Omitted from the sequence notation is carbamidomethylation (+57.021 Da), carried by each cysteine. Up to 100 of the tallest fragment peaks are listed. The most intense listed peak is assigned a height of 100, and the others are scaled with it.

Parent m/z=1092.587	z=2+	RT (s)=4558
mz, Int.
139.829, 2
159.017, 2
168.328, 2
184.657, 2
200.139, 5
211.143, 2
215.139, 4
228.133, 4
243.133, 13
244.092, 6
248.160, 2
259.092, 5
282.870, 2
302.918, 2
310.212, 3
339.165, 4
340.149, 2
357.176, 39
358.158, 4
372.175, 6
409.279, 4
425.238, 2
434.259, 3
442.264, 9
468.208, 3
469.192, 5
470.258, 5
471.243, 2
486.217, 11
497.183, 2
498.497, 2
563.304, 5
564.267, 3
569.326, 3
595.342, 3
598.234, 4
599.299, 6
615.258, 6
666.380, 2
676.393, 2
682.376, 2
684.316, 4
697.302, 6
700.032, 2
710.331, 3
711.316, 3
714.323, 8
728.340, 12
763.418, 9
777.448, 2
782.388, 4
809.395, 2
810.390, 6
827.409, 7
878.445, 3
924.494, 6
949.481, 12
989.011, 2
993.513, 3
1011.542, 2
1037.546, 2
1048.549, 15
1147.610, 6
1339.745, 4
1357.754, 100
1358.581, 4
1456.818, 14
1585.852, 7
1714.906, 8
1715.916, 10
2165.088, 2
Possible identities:
- IENIEEVPLVVADSIESVTK - 99%
Molecular formula: C96H162N22O35
Calculated mass: 2183.1573 Da
Matched intensity: 81%
Protein: 60S ribosomal protein L4-like (LOC116300912, A0A6P8IGA8)
Residues: 142-161
Observed mass: 2183.159 Da
Order taken from the database: I1-E2, P8-L9, S17-V18, T19-K20
Peak labels:
mz,ion
248.160,y2
434.259,y4
563.304,y5
676.393,y6
763.418,y7
878.445,y8
949.481,y9
1048.549,y10
1147.610,y11
1357.754,y13
1456.818,y14
1585.852,y15
1714.906,y16
243.133,b2
357.176,b3
470.258,b4
599.299,b5
728.340,b6
827.409,b7
1037.546,b9
1339.745,y13-H2O
339.165,b3-H2O
340.149,b3-NH3
710.331,b6-H2O
711.316,b6-NH3
809.395,b7-H2O
810.390,b7-NH3
215.139,a2
442.264,a4
200.139,int NI-CO
211.143,int PL
228.133,int NI
244.092,int EN
259.092,int EE
310.212,int VPL
358.158,int EEV
372.175,int IEE
409.279,int VPLV
471.243,int IEEV
486.217,int ENIE
595.342,int PLVVAD
1715.916,y16 13C

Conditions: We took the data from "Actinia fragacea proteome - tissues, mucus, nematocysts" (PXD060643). Derived from Actinia fragacea. The sample: extract: SDT buffer protein extract, trypsin digest. The protein sample was treated with trypsin for digestion. The instrument used was Q Exactive HF.